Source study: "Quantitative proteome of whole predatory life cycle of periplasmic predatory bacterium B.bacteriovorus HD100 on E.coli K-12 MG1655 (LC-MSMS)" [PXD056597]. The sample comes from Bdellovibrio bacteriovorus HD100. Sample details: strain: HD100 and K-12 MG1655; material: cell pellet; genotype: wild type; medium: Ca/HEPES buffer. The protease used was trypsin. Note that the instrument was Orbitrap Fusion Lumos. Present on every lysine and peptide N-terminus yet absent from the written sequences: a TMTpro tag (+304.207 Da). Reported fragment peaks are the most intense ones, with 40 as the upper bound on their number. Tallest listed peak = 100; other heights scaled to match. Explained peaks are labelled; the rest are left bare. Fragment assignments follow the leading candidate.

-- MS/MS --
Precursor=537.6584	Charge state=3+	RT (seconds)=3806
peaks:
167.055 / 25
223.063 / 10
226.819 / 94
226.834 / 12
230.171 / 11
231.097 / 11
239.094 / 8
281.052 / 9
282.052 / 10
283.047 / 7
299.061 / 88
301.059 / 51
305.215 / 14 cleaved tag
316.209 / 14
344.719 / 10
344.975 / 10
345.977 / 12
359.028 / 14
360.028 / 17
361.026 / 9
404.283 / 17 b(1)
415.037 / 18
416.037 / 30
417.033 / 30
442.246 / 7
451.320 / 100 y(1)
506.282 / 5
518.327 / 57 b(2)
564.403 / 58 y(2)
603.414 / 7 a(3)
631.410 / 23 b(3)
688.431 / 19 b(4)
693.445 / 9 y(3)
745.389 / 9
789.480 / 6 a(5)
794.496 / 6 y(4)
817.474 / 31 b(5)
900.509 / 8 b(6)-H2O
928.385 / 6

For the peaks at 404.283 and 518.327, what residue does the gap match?
The interval measures 114.044 and matches asparagine (N), residue mass 114.043.

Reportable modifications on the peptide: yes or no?
No, none to report.

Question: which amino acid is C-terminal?
Lysine, i.e. K.

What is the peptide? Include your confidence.
VNLGETEIK
Reliability: near certain

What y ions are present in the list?
y1, y2, y3 and y4.

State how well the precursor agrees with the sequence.
m/z calculated: 537.6585. Resulting error: -0.2 ppm.

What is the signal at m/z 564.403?
The identity of the m/z 564.403 peak is y(2): the last 2 residues (IK), charge 1+.

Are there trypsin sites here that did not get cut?
None.